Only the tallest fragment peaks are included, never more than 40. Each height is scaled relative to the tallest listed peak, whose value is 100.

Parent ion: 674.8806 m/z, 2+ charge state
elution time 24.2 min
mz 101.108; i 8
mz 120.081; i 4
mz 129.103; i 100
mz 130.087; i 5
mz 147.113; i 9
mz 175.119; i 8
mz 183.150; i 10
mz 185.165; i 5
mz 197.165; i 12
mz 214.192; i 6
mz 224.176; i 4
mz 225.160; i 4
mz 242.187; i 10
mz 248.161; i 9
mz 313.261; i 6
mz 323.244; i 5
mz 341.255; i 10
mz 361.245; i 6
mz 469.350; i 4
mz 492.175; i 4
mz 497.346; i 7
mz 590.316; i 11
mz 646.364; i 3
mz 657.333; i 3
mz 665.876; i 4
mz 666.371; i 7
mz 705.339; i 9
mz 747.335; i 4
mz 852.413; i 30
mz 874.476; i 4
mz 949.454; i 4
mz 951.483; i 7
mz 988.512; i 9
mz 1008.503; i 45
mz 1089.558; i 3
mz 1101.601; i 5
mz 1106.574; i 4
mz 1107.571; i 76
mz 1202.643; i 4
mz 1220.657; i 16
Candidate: KIVGVFDNDLTK
Certainty: firm
Also possible: n/a
Modified residues: none
Formula: C61H101N15O19
Monoisotopic mass: 1347.7398 Da
Precursor mass error: +5.1 ppm
Intensity explained: 88%
Bonds covered: 10 of 11
Protein: Redox-sensing transcriptional repressor Rex (rex, A0A1M6L7M0)
Location: 110-121
Termini: one end was not made by the enzyme
Ions assigned:
147.113: y_1
248.161: y_2
361.245: y_3
590.316: y_5
705.339: y_6
852.413: y_7
951.483: y_8
1008.503: y_9
1107.571: y_10
1220.657: y_11
242.187: b_2
341.255: b_3
497.346: b_5
988.512: b_9
1101.601: b_10
1202.643: b_11
129.103: y_1-H2O
130.087: y_1-NH3
1089.558: y_10-H2O
224.176: b_2-H2O
225.160: b_2-NH3
323.244: b_3-H2O
101.108: a_1
214.192: a_2
313.261: a_3
469.350: a_5
665.876: parent-H2O++
666.371: parent-NH3++
492.175: int. FDND
120.081: Imm-F

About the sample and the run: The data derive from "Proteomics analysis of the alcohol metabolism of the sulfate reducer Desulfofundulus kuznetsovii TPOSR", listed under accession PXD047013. The sample was obtained from Desulfofundulus sp. TPOSR. Sample details: strain: TPOSR (DSM 110707); genome: GCF_011393055.1; material: cells; treatment: lactate (20 mM) as electron donor; time: mid-exponential phase. The proteins had been digested by trypsin. Data were collected with HCD fragmentation on Orbitrap Exploris 480.